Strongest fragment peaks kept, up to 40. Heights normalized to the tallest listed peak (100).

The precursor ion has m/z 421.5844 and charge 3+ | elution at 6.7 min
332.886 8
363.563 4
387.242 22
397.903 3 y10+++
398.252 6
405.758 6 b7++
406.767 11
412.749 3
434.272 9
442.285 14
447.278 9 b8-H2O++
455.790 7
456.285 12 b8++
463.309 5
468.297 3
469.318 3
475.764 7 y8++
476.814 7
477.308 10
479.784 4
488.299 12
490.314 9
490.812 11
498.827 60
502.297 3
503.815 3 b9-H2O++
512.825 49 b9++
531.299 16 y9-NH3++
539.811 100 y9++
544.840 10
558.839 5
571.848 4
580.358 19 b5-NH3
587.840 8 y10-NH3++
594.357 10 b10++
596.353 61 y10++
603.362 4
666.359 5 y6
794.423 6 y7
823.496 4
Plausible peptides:
1) ALKRQGRTLYG	near certain, 99%
Chemical formula: C55H95N19O15 | Theoretical neutral mass: 1261.7255 Da | Error: +4.6 ppm | Matched intensity: 57% | Backbone bonds with an ion: 9 of 10 | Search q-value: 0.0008 | Order not fixed by the main ion series: G6-R7

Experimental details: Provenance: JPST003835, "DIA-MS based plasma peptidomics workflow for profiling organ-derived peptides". Source species: Mus musculus. The sample: material: liver; extract: endogenous peptide extract. Digestion enzyme: none used. What were the spectra measured on? timsTOF HT.